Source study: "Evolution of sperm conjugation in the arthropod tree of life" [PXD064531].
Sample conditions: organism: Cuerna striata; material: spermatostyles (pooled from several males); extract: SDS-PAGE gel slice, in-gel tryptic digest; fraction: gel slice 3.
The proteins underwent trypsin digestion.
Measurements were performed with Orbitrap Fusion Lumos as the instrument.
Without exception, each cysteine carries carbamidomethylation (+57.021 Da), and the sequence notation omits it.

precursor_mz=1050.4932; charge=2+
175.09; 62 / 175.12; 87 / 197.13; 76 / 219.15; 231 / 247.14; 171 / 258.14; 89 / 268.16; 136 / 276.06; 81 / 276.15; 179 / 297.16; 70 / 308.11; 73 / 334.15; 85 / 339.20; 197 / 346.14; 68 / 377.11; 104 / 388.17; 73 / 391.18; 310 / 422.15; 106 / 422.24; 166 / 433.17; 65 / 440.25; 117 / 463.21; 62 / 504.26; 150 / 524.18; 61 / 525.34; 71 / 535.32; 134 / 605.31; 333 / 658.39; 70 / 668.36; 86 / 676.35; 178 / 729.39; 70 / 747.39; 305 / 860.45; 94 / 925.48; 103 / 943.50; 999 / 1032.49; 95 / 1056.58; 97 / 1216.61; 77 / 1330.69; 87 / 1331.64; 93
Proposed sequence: VFTDCFNCLPVAATIDEK, probability 0.99
Modified residues: only the fixed ones | Monoisotopic mass: 2098.9704 Da | Precursor error: +0.7 ppm | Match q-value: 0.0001 | Protein match: Serine/threonine-protein phosphatase (g.8105, A0A1B6GV15) | Order not shown by the fragments: V1-F2, T3-D4, C5-N7, P10-V11, E17-K18
Peaks accounted for: y9 943.50, y5 605.31, y3 391.18, y7 747.39, a2 219.15, internal PVAA 339.20, y2 276.15, y6 676.35, b2 247.14, y4 504.26, internal PVA 268.16, internal PVAAT 440.25, internal CFN 422.15, internal TDC 377.11, y9-18 925.48, y10 1056.58, y2-18 258.14, internal DC 276.06, y11 1216.61, internal PV 197.13, internal CF 308.11, internal NCL 388.17, b4 463.21, internal FTDC 524.18